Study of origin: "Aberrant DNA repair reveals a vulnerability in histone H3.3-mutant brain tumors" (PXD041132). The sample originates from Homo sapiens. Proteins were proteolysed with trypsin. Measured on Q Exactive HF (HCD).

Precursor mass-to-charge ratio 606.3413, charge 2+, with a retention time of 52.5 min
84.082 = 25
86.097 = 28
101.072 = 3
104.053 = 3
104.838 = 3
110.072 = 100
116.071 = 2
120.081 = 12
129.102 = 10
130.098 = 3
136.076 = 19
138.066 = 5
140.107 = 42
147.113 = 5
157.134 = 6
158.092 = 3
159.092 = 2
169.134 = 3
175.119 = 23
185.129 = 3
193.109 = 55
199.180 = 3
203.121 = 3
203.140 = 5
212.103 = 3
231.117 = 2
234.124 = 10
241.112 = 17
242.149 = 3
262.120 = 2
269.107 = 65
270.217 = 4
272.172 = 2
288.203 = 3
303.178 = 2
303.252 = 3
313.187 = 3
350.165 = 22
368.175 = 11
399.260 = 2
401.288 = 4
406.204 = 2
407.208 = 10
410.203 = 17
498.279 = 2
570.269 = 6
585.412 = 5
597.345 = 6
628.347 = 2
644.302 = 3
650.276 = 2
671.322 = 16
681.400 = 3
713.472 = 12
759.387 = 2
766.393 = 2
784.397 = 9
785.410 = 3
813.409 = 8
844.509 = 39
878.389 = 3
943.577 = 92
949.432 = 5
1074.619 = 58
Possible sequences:
* HMVMQK[Propionyl]LLR [0.90]
Mods: propionylation on K6; Error: +0.2 ppm; Share of listed intensity explained: 60%; Cleavages seen: 8 of 8; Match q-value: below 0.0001; Protein: Poly(U)-binding-splicing factor PUF60 (PUF60, Q9UHX1); Protein positions: 449-457; Residues whose order the peaks leave open: none
Assignments:
ion	m/z
immonium L/I	86.097
immonium Q	101.072
immonium M	104.053
immonium H	110.072
y1-NH3	158.092
y1	175.119
internal-MV-CO	203.121
internal-MV	231.117
a2	241.112
b2	269.107
y2	288.203
internal-QK[Propionyl]	313.187
b3-H2O	350.165
b3	368.175
y3	401.288
b6++	406.204
y4	585.412
y5	713.472
y6	844.509
y7	943.577
y8	1074.619